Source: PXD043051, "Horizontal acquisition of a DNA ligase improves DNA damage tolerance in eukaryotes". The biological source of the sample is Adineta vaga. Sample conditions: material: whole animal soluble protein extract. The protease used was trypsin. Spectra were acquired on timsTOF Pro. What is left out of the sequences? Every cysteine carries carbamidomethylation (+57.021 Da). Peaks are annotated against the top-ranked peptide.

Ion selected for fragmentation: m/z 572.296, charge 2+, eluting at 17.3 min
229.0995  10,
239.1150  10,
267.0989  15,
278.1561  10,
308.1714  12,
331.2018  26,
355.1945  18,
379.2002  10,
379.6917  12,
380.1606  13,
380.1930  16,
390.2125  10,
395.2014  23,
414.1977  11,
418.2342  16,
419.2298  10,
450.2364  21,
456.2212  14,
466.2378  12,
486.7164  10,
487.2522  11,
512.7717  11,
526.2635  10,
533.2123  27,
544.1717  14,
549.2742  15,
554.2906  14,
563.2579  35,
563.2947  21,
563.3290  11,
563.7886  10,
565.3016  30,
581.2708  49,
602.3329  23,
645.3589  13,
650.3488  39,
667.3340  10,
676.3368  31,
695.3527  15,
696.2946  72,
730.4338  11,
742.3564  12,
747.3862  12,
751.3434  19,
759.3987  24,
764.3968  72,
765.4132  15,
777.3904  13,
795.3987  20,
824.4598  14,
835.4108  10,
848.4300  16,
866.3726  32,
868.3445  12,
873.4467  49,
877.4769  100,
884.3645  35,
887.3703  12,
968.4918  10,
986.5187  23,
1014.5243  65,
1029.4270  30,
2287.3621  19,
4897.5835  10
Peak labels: 278.1561: y2, 450.2364: y4, 563.3290: y5, 650.3488: y6, 764.3968: y7, 877.4769: y8, 1014.5243: y9, 380.1930: b3, 581.2708: b5, 795.3987: b7, 563.2579: b5-H2O, 676.3368: b6-H2O, 777.3904: b7-H2O, 848.4300: b8-H2O, 239.1150: a2, 563.2947: prec-H2O 2+, 563.7886: prec-NH3 2+
Sequences that fit:
1. EHINSITAMK (high, 99%)
Mods: none
Theoretical neutral mass: 1142.5754 Da
Bonds covered: 8 of 9